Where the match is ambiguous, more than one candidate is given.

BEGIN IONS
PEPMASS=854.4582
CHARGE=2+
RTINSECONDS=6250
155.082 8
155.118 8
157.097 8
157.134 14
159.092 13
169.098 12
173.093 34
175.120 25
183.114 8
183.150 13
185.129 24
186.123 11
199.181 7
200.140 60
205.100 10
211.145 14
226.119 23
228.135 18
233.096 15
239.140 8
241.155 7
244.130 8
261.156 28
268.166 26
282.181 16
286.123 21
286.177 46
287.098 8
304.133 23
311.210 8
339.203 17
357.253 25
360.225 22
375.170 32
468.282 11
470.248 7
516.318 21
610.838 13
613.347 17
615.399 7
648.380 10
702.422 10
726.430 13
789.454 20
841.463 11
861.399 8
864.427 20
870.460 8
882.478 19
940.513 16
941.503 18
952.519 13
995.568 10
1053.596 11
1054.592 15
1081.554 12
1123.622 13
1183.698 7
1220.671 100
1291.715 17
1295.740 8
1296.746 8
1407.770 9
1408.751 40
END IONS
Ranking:
- IATMAPGALSFYQPLK (prob. 0.99)
Mass error: -2.8 ppm
Precursor neutral mass: 1706.902 Da
Order not shown by the fragments: I1-A2, G7-A8, S10-F11, Y12-Q13, P14-K16
Peaks accounted for: 357.253 y3, 648.380 y5, 882.478 y7, 995.568 y8, 1123.622 y10, 1220.671 y11, 610.838 y11²⁺, 1291.715 y12, 185.129 b2, 286.177 b3, 468.282 y4-NH3, 268.166 b3-H2O, 470.248 b5-H2O, 157.134 a2, 226.119 int APG, 286.123 int ATM-H2O, 304.133 int ATM, 339.203 int QPL, 375.170 int ATMA

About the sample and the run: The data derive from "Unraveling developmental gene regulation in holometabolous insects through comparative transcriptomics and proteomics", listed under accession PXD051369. The sample was taken from Bombyx mori. Conditions of this sample: material: whole animal; time: egg, freshly laid (white); stage: egg. Protein cleavage by trypsin. Fragmentation: HCD; instrument: Orbitrap Exploris 480.